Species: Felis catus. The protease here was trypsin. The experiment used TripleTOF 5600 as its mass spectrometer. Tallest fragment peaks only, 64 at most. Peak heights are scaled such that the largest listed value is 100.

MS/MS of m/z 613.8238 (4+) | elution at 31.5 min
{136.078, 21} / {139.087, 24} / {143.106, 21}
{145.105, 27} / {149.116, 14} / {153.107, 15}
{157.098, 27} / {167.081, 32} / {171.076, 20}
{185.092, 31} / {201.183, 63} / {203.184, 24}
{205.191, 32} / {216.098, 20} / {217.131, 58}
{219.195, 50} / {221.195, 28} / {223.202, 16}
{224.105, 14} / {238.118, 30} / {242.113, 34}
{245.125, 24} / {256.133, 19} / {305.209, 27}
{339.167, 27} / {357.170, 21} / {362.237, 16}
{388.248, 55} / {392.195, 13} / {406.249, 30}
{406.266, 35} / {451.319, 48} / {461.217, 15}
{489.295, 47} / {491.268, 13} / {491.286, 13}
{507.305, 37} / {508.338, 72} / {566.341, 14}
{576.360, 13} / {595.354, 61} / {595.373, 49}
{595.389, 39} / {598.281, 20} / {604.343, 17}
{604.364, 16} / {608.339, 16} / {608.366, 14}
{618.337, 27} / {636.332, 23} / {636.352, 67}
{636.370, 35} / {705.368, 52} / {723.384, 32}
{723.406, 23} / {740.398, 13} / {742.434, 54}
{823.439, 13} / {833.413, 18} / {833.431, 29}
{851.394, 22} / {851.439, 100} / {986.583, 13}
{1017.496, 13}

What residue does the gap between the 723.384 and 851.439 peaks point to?
Measured gap 128.055 versus residue mass 128.059: a match to glutamine (Q).

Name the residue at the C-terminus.
Lysine (K).

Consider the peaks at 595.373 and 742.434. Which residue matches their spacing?
The interval measures 147.061 and matches phenylalanine (F), residue mass 147.068.

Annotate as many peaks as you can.
451.319 (y1), 508.338 (y2), 595.373 (y3), 742.434 (y4), 406.266 (b1), 507.305 (b2), 636.352 (b3), 723.384 (b4), 851.439 (b5), 489.295 (b2-H2O), 618.337 (b3-H2O), 705.368 (b4-H2O), 833.431 (b5-H2O), 1017.496 (b7-H2O), 608.366 (a3), 392.195 (PFF internal)

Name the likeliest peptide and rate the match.
(itraq8)-TTESQPSATSATPFFSGK(itraq8) - near certain

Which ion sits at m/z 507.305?
m/z 507.305, ion b2, the first 2 residues (TT), charge 1+.

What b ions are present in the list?
b1, b2, b3, b4 and b5.

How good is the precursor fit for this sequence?
m/z calculated: 613.8258. Resulting error: -3.3 ppm.

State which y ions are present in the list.
y1, y2, y3 and y4.